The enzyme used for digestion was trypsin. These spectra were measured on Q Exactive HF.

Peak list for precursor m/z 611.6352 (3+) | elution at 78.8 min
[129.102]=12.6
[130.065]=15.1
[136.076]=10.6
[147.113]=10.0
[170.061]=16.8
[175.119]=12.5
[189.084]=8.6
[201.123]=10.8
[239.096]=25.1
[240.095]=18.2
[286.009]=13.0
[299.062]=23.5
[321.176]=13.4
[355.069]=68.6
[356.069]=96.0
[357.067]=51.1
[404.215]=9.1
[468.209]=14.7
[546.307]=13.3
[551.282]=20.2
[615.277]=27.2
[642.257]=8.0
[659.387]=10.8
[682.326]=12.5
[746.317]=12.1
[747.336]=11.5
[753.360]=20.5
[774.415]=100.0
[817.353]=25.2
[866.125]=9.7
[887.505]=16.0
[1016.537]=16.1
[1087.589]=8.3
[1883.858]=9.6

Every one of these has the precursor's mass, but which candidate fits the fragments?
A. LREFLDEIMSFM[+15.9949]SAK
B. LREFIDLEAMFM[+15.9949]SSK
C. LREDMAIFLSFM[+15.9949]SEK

LREFIDLEAMFM[+15.9949]SSK (B).

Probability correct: 99%
Annotation:
| m/z | ion |
|---|---|
| 129.102 | y1-H2O |
| 147.113 | y1 |
| 321.176 | y3 |
| 404.215 | y4-CH4SO |
| 468.209 | y4 |
| 546.307 | b4 |
| 551.282 | y5-CH4SO |
| 615.277 | y5 |
| 659.387 | b5 |
| 682.326 | y6-CH4SO |
| 746.317 | y6 |
| 753.360 | y7-CH4SO |
| 774.415 | b6 |
| 817.353 | y7 |
| 887.505 | b7 |
| 1016.537 | b8 |
| 1087.589 | b9 |